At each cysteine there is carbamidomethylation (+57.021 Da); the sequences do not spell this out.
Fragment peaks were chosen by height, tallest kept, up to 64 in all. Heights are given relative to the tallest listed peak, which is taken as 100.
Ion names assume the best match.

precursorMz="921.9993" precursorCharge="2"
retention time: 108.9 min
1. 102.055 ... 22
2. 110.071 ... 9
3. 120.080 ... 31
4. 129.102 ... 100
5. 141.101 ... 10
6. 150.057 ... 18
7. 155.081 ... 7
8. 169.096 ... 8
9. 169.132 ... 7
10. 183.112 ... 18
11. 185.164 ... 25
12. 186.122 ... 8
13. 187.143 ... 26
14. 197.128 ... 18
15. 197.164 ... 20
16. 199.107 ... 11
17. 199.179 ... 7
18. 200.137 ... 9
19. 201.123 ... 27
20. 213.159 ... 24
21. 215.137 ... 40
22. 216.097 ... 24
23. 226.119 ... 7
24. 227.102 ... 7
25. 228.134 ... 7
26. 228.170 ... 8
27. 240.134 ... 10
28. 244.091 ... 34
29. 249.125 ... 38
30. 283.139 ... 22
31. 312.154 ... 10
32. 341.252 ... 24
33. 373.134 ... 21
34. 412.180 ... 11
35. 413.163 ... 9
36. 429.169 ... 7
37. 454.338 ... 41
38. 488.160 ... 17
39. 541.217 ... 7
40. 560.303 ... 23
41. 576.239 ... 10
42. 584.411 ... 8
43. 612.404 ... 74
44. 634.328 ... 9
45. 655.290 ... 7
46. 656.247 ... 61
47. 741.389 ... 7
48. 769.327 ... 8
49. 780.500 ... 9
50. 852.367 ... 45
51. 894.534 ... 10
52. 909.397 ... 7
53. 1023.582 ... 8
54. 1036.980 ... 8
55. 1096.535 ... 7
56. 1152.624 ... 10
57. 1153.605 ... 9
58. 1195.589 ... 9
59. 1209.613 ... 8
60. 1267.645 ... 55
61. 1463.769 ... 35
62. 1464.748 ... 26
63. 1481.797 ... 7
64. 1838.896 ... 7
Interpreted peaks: 612.404 b6 | 656.247 internal-PANEED | 1267.645 b12 | 454.338 b4 | 249.125 y2 | 1463.769 b14-H2O | 1464.748 b14-NH3 | 341.252 b3 | 283.139 internal-PAN | 102.055 immonium E | 373.134 internal-NEE | 150.057 y1 | 488.160 internal-NEED | 412.180 internal-PANE | 240.134 internal-APA | 1152.624 b11 | 894.534 b9 | 634.328 b12++ | 780.500 b8 | 1023.582 b10 | 584.411 a6 | 228.170 b2 | 1481.797 b14 | 741.389 b14++
Best candidate: KVIISAPANEEDITIVM [secure, 99%]
Mods: none | Elemental formula: C81H139N19O27S | Monoisotopic mass: 1841.9809 Da | Precursor error: +1.7 ppm | Matched intensity: 45% | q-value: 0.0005 | Source protein: Glyceraldehyde-3-phosphate dehydrogenase 1 (gapA, P09124) | Residues: 116-132 | Species: Bacillus subtilis | Precursor neutral mass: 1841.984 Da

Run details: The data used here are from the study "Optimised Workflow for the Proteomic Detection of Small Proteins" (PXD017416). Material from Bacillus subtilis subsp. subtilis str. 168 was analysed. Conditions of this sample: strain: 168 trp+; material: cells (intracellular proteins); extract: Lys-C digest; method: Q Exactive, HCD. Fragmentation used: HCD.